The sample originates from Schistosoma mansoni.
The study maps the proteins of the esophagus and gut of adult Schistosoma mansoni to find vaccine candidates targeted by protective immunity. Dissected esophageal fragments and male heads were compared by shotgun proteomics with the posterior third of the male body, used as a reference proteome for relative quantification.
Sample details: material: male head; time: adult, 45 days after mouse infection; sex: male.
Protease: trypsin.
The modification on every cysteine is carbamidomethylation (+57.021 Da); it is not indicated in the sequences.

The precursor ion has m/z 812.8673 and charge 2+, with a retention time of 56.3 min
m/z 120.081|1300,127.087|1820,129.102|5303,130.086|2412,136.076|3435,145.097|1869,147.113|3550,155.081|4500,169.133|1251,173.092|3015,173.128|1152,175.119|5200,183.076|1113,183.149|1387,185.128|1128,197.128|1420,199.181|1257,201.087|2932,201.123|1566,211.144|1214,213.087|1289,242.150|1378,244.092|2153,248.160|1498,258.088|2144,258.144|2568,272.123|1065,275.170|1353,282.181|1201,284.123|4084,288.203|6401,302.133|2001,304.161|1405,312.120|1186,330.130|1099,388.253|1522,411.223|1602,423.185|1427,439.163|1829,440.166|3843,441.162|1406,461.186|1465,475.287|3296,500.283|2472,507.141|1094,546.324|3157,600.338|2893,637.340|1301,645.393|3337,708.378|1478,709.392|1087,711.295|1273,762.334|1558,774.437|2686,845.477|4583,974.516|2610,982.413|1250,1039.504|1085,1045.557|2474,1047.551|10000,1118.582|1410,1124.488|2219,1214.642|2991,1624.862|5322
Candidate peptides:
#1 M[+15.9949]EDDAPLEAHPDLR [0.99]
Modifications: oxidation on M1 | Formula: C67H105N19O26S | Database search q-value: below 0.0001 | Source protein: Complement component 1 Q subcomponent-binding protein, mitochondrial (A0A5K4FBN8) | Protein's organism: Schistosoma mansoni | Precursor neutral mass: 1623.720 Da
Annotated peaks: {"y9": 1047.55, "y2": 288.20, "y1": 175.12, "y4": 500.28, "y6": 708.38, "y5": 637.34, "b2-64": 213.09, "b4": 507.14}